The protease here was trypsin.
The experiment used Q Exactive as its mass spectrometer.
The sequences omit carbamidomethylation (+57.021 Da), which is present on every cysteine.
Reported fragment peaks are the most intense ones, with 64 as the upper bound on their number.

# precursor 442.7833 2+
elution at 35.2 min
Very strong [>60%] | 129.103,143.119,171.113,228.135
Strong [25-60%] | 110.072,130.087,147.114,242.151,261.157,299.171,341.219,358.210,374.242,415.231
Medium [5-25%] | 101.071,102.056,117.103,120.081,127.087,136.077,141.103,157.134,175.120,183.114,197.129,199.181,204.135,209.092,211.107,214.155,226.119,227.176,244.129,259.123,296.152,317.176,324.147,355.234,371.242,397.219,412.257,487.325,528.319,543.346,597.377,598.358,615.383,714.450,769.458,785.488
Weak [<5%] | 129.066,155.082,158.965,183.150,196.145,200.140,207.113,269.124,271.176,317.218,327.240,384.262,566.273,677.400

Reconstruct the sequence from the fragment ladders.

At charge 2+, a precursor m/z of 442.7833 gives a neutral mass of 883.552 Da.

y series, C-terminal residue first, counted from water plus a proton (19.018):
y1 147.114: +128.096 = K
y2 261.157: +114.043 = N
y3 374.242: +113.085 = L/I
y4 487.325: +113.083 = L/I
y5 615.383: +128.058 = Q
y6 714.450: +99.067 = V
y7 785.488: +71.038 = A
Whole peptide (MH+) minus the last y ion: 99.07 = V

The spectrum matches VAVQILNK, whose calculated mass is 883.549 Da. The steps do not tell L from I, so the letters chosen there are not shown by the ladders.

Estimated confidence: confident
Marked peaks: imm. Q (101.07) | y_1-H2O (129.10) | y_1-NH3 (130.09) | a_2 (143.12) | y_1 (147.11) | b_2 (171.11) | y_2-NH3 (244.13) | y_2 (261.16) | AVQ internal (299.17) | VQI internal (341.22) | y_3 (374.24) | AVQI internal (412.26) | y_4 (487.33) | y_5-NH3 (598.36) | y_5 (615.38) | y_6 (714.45) | y_7 (785.49)
Probable second peptide in the scan: IGALIGPGGK, charge 2, m/z 441.78; its peaks: y_2 (204.14) | b_3 (242.15) | b_4 (355.23) | y_4 (358.21) | y_5 (415.23) | y_6 (528.32) | y_9 (769.46)